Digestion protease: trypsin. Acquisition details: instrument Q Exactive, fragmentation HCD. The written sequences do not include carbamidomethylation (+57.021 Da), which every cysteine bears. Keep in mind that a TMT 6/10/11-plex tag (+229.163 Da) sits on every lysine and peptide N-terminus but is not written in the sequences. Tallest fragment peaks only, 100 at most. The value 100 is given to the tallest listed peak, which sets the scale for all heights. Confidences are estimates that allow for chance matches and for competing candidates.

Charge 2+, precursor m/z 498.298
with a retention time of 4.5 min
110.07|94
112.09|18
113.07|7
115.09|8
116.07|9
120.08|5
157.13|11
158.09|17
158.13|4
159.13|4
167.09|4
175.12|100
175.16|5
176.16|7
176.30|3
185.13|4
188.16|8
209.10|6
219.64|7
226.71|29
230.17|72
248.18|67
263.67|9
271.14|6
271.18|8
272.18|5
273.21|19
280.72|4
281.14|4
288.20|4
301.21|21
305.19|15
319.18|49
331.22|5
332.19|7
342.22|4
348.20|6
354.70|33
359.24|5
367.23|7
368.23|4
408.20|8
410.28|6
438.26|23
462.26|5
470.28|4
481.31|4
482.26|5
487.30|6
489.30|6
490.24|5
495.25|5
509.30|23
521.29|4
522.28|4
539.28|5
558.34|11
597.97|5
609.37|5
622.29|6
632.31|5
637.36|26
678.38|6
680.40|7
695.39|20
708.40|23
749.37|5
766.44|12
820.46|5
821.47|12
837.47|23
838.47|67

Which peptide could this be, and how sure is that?
AHAQAIR [99%]

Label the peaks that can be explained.
175.12 (y1), 110.07 (imm. H), 230.17 (intact tag), 319.18 (b4^2+), 354.70 (b5^2+), 637.36 (b4), 438.26 (b2), 708.40 (b5), 509.30 (b3), 301.21 (b1), 695.39 (y6), 273.21 (a1), 112.09 (imm. R-NH3), 158.09 (y1-NH3), 821.47 (b6), 157.13 (int(AI-CO)), 558.34 (y5), 271.18 (y2-NH3), 408.20 (int(HAQA)), 680.40 (a5), 348.20 (y6^2+), 489.30 (p-H2O^2+), 410.28 (a2), 209.10 (int(HA)), 487.30 (y4), 271.14 (int(AQA)), 609.37 (a4), 359.24 (y3), 470.28 (y4-NH3), 185.13 (int(AI)), 481.31 (a3), 342.22 (y3-NH3), 288.20 (y2)